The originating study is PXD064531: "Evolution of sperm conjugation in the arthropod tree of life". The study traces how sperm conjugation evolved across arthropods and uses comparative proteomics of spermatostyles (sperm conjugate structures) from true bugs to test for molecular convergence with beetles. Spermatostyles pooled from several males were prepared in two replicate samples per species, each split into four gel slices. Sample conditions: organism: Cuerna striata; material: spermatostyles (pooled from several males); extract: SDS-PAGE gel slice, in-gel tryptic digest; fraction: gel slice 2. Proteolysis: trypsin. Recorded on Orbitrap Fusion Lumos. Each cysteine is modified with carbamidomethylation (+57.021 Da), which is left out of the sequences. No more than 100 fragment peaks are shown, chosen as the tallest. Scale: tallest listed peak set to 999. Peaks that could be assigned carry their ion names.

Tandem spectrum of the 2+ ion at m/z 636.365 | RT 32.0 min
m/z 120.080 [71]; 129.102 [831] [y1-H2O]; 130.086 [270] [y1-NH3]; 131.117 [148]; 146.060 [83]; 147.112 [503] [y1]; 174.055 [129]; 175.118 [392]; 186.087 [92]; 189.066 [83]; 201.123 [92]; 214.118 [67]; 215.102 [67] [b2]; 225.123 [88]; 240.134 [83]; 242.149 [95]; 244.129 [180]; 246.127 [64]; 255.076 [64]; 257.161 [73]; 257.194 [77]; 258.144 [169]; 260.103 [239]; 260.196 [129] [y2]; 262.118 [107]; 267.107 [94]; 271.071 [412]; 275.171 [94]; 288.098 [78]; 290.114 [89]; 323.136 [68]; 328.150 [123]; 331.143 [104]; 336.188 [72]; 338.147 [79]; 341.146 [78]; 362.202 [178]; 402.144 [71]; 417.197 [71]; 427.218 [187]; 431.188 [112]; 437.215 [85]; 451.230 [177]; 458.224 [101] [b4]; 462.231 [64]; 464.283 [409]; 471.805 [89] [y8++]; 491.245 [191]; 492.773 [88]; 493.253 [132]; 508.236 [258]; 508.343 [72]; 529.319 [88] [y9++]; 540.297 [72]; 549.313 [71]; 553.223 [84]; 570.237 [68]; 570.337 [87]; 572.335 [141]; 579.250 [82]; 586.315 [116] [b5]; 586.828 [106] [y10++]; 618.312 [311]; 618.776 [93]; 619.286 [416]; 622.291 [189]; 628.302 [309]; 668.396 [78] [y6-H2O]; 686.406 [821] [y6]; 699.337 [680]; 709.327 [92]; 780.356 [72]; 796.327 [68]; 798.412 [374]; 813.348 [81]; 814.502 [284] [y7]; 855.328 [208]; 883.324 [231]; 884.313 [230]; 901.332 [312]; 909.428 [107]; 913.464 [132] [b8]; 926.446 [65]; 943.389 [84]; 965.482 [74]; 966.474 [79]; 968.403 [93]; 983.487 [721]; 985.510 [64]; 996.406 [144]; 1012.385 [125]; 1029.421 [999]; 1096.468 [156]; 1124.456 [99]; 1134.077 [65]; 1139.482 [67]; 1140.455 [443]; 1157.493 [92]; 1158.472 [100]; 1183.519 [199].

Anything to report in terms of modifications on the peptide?
No.

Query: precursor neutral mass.
Take the m/z, subtract 1.00728, multiply what remains by 2, and you get 1270.715 Da.

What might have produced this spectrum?
VDDKKPTEVLK
Certainty: confident, 99%
Alternative assignments: nothing close

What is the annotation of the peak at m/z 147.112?
The peak at m/z 147.112 is assigned to y1, which represents the last residue (K), charge 1+.

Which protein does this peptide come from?
Uncharacterized protein (g.30520, A0A1B6EWJ2, Cuerna arida), residues 428 to 438.

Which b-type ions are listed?
b2, b4, b5 and b8.

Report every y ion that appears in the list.
y1, y2, y6, y7, y8, y9 and y10.